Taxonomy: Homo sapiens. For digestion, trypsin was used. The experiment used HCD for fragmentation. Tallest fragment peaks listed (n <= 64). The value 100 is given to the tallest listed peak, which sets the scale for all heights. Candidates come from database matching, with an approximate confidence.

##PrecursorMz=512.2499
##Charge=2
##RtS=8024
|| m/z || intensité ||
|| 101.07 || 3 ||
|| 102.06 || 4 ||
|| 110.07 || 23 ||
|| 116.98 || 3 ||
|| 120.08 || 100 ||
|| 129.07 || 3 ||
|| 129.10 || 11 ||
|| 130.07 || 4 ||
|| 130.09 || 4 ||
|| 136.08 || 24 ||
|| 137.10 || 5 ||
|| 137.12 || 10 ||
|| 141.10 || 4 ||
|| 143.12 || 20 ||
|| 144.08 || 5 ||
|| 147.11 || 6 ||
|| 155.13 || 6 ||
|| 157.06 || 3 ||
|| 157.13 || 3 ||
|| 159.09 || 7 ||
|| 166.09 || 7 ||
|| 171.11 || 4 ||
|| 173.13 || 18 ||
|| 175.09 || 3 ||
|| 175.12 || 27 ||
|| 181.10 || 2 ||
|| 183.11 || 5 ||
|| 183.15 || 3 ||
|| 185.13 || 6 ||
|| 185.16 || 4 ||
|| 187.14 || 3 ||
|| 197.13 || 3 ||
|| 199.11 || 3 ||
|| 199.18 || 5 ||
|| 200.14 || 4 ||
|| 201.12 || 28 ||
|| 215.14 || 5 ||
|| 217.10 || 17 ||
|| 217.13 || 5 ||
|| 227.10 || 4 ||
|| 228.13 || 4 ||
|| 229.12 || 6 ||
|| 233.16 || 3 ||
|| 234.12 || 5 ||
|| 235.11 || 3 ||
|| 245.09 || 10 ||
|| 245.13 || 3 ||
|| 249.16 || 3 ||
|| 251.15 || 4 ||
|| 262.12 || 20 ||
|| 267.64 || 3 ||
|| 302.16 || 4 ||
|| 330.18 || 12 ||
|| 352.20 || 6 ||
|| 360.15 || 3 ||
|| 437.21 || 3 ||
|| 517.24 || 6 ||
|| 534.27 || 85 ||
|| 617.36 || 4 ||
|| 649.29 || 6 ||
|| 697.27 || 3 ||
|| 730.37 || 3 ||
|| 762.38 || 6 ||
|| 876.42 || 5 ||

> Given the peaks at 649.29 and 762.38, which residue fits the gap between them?
The observed gap, 113.09, agrees with the residue mass of leucine or isoleucine (L/I), 113.08.

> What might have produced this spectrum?
FNLDPFDR (prob. 0.99)

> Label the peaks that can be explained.
120.08 is immonium F, 175.12 is y1, 200.14 is NL-CO internal, 201.12 is LD-CO internal, 217.13 is PF-CO internal, 228.13 is NL internal, 229.12 is LD internal, 234.12 is a2, 245.09 is b2-NH3, 245.13 is PF internal, 262.12 is b2, 267.64 is y4^2, 360.15 is DPF internal, 437.21 is y3, 517.24 is y4-NH3, 534.27 is y4, 649.29 is y5, 762.38 is y6, 876.42 is y7

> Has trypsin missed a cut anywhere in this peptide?
The peptide contains none.

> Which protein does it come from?
ATP-binding cassette sub-family C member 11 (ABCC11, Q96J66), residues 1234 to 1241.

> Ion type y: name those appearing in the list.
y1, y3, y4, y5, y6 and y7.